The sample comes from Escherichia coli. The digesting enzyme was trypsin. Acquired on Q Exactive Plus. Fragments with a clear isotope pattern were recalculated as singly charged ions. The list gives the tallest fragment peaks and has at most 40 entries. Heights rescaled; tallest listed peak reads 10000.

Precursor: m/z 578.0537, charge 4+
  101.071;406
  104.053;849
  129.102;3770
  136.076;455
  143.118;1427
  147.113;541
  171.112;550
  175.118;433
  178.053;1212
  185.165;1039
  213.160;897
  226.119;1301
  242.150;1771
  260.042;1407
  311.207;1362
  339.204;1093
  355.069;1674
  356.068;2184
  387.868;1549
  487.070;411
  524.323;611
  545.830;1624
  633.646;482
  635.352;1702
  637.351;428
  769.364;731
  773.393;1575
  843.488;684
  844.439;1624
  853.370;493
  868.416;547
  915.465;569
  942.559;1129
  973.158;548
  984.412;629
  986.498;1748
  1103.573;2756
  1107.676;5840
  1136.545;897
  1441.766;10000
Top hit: ENSRGPQVPAGLPMTEEQLKK
ID confidence: 90%
Mods: none
Calculated monoisotopic mass: 2308.1845 Da
Bond coverage: 5 of 20
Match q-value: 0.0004
Source protein: Ribosomal RNA small subunit methyltransferase H (rsmH, P60391)
Position in protein: 255-275
Precursor neutral mass: 2308.186 Da
Order not shown by the fragments: E1-Q7, P9-A10, G11-L12, P13-K20
Annotation: 1441.766 y13; 129.102 y1-H2O; 1103.573 y9; 242.150 int. AGL; 226.119 int. PAG; 339.204 int. PAGL; 104.053 Imm-M; 769.364 b7; 868.416 b8; 147.113 y1; 637.351 y11^2+; 101.071 Imm-Q